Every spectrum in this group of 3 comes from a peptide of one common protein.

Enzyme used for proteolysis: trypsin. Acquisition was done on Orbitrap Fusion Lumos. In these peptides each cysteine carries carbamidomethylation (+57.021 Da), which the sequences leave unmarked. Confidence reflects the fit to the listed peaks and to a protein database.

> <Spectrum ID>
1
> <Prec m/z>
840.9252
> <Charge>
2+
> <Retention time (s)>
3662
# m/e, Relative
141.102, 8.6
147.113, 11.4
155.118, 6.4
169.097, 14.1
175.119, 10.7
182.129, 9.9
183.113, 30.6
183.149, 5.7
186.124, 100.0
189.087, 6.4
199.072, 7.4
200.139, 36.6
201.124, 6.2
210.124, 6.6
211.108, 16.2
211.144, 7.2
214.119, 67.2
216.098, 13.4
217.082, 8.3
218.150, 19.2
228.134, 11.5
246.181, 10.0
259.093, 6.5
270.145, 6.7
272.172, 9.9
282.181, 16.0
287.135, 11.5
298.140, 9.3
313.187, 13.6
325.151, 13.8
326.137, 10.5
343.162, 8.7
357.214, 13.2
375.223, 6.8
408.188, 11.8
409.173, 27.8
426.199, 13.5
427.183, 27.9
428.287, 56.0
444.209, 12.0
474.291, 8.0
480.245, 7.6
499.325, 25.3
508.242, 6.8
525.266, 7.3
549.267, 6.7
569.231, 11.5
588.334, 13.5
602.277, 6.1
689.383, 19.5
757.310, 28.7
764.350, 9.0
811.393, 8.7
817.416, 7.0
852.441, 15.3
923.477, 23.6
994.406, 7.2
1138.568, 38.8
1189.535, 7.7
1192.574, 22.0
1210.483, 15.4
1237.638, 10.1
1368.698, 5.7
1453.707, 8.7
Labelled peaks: 147.113 is y1 +K, 246.181 is y2 +V, 375.223 is y3 +E, 474.291 is y4 +V, 588.334 is y5 +N, 689.383 is y6 +T, 852.441 is y7 +Y, 923.477 is y8 +A, 1138.568 is y10 +SQ, 1237.638 is y11 +V, 1453.707 is y13 +DT, 228.134 is b2 +QV, 343.162 is b3 +D, 444.209 is b4 +T, 357.214 is y3-H2O, 210.124 is b2-H2O, 211.108 is b2-NH3, 325.151 is b3-H2O, 326.137 is b3-NH3, 426.199 is b4-H2O, 427.183 is b4-NH3, 525.266 is b5-H2O, 811.393 is b8-H2O, 1189.535 is b11-H2O, 200.139 is a2, 287.135 is internal-SQA
Matches: {"QVDTVSQAYTNVEVK": "99%"}

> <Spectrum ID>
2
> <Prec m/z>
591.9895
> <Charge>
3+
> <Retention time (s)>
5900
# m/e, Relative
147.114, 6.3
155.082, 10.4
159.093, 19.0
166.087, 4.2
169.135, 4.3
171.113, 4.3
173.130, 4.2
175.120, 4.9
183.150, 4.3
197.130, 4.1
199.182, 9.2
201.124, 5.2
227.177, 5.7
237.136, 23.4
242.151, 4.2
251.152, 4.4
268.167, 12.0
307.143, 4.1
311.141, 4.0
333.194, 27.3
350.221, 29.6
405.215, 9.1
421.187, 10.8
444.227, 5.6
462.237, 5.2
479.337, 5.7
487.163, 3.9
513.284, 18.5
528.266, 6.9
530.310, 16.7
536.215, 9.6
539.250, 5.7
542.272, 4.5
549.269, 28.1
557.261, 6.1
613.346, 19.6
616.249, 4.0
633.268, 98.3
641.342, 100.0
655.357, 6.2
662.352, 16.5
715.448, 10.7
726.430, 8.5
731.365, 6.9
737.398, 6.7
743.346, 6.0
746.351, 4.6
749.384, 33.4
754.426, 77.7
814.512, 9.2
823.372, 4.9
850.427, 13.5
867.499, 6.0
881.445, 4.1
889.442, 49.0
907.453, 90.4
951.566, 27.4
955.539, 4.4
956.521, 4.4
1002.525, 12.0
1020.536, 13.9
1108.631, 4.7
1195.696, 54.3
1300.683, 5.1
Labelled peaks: 147.114 is y1 +K, 333.194 is y2 +W, 462.237 is y3 +E, 549.269 is y4 +S, 662.352 is y5 +L, 749.384 is y6 +S, 850.427 is y7 +T, 907.453 is y8 +G, 1020.536 is y9 +L, 237.136 is b2 +VH, 350.221 is b3 +I, 513.284 is b4 +Y, 641.342 is b5 +Q, 754.426 is b6 +L, 867.499 is b7 +L, 613.346 is b11^2, 444.227 is y3-H2O, 731.365 is y6-H2O, 889.442 is y8-H2O, 1002.525 is y9-H2O, 737.398 is b6-NH3, 726.430 is a6, 171.113 is internal-LG, 173.130 is internal-SL-CO, 199.182 is internal-LL-CO, 201.124 is internal-SL, 227.177 is internal-LL, 242.151 is internal-QL, 251.152 is internal-HI, 405.215 is internal-IYQ, 542.272 is internal-HIYQ, 159.093 is imm W
Matches: {"VHIYQLLGTSLSEWK": "99%"}

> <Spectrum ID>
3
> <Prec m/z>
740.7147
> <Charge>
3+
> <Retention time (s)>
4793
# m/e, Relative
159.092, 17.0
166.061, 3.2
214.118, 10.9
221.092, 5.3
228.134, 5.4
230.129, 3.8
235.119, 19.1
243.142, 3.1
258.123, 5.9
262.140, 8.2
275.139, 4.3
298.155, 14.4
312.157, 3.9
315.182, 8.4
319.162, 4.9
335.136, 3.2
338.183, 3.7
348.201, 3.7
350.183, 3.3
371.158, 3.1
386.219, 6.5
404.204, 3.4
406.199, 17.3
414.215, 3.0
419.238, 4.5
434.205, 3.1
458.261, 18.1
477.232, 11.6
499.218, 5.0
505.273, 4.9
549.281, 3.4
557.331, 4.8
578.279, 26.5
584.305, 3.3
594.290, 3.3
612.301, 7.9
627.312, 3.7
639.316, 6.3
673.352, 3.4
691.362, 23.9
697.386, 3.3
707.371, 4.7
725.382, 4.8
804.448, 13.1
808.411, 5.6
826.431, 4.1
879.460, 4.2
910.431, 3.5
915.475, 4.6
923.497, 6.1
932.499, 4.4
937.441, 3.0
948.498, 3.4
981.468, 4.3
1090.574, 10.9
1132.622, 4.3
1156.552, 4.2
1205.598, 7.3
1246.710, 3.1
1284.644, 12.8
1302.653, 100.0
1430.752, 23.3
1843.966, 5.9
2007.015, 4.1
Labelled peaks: 262.140 is y2 +DK, 319.162 is y3 +G, 406.199 is y4 +S, 477.232 is y5 +A, 578.279 is y6 +T, 691.362 is y7 +L, 804.448 is y8 +L, 932.499 is y9 +Q, 1090.574 is y11 +GT, 1205.598 is y12 +D, 1302.653 is y13 +P, 1430.752 is y14 +K, 1843.966 is y18, 2007.015 is y19 +Y, 214.118 is b3 +GGV, 434.205 is b5 +YG, 594.290 is b12^2, 673.352 is y7-H2O, 915.475 is y9-NH3, 1284.644 is y13-H2O, 707.371 is y14-NH3^2, 221.092 is internal-YG, 228.134 is internal-GVA, 230.129 is internal-AW-CO, 258.123 is internal-AW, 315.182 is internal-WK, 371.158 is internal-PDGT, 386.219 is internal-AWK, 414.215 is internal-GVAW, 499.218 is internal-PDGTQ, 612.301 is internal-PDGTQL, 159.092 is imm W
Matches: {"GGVYGVAWKPDGTQLLTASGDK": "99%"}

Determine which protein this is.
Actin-interacting protein 1 (g.37896, A0A1B6EZP9, Cuerna arida).

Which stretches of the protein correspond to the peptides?
GGVYGVAWKPDGTQLLTASGDK (234-255), QVDTVSQAYTNVEVK (386-400), VHIYQLLGTSLSEWK (463-477).

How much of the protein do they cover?
Coverage = 52/602 residues = 9%.